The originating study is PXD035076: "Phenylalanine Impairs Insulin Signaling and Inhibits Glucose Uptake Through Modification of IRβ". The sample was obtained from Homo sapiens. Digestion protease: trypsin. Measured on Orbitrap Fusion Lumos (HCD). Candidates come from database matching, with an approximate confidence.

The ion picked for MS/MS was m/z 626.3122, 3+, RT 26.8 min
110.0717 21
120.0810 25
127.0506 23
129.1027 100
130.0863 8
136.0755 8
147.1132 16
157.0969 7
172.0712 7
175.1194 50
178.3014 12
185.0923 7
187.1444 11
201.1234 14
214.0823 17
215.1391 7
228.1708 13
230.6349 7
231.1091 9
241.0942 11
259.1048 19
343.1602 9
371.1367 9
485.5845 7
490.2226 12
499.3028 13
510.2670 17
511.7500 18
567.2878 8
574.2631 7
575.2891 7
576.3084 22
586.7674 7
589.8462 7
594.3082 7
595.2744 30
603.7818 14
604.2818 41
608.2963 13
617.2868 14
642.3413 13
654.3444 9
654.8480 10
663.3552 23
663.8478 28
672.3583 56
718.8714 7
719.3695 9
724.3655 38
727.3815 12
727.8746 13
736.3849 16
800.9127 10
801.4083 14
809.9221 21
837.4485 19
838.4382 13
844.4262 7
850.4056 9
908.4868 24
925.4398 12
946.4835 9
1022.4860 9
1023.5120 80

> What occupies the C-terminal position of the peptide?
R, arginine.

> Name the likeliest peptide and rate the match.
(cam)-NSFQPISSLRDDERR
P(correct): 85%

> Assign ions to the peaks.
| m/z | ion |
|---|---|
| 672.3583 | y11++ |
| 175.1194 | y1 |
| 663.8478 | y11-NH3++ |
| 120.0810 | imm F |
| 663.3552 | y11-H2O++ |
| 809.9221 | y13++ |
| 259.1048 | b2 |
| 736.3849 | y12++ |
| 801.4083 | y13-NH3++ |
| 727.8746 | y12-NH3++ |
| 727.3815 | y12-H2O++ |
| 241.0942 | b2-H2O |
| 800.9127 | y13-H2O++ |
| 231.1091 | a2 |
| 567.2878 | y9++ |
| 844.4262 | y14-H2O++ |
| 230.6349 | y3++ |
| 594.3082 | b10++ |
| 172.0712 | b1 |
| 575.2891 | y4 |

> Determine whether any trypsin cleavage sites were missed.
Uncut after R10 and R14; total 2.

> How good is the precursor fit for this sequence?
By calculation the m/z is 626.3135, which means an error of -2.1 ppm.

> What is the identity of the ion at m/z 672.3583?
The signal at m/z 672.3583 corresponds to y11++, namely the last 11 residues (PISSLRDDERR), charge 2+.